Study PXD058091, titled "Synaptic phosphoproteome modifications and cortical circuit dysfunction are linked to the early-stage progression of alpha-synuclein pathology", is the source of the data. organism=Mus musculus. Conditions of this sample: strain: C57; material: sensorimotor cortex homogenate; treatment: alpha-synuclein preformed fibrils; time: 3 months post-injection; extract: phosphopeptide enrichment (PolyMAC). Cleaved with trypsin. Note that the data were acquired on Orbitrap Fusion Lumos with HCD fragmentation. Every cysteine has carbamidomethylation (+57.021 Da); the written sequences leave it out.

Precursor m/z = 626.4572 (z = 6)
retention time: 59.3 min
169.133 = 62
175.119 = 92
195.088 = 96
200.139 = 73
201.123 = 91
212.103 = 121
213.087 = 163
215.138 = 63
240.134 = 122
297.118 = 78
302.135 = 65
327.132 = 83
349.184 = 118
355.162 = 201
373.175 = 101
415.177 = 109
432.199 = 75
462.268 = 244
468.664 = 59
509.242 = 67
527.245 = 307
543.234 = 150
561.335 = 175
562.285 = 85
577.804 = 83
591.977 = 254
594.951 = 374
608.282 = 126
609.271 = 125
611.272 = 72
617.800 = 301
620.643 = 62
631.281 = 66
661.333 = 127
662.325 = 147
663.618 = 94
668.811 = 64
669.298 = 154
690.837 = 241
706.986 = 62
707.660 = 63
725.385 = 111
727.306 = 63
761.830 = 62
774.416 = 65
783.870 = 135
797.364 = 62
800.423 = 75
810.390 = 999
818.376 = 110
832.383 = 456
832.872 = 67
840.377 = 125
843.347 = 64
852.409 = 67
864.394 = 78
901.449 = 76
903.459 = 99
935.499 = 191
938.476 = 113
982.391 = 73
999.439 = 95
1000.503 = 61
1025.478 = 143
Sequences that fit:
1) HGGYQPSDEHKTDLNPDNLQGGDDLDPNYVLSSR, probable
PTMs: none
Chemical formula: C158H237N47O60
Precursor mass error: +1.5 ppm
Share of listed intensity explained: 24%
Protein match: Creatine kinase B-type (Ckb, Q04447)
Taxon: Mus musculus
Measured neutral mass: 3752.700 Da
Order not shown by the fragments: H1-G2, G3-Y4, P6-S7, D8-T12, D13-N15, P16-D17, N18-L19, Q20-D26, P27-Y29
Annotated peaks:
- y(1), 175.119
- y(3), 349.184
- y(4), 462.268
- y(5), 561.335
- y(8), 935.499
- y(15)^2, 818.376
- b(2), 195.088
- b(4), 415.177
- b(5), 543.234
- b(7), 727.306
- b(12)^2, 669.298
- b(15)^2, 840.377
- b(17)^3, 631.281
- b(19)^3, 706.986
- b(7)-H2O^2, 355.162
- int. NPD, 327.132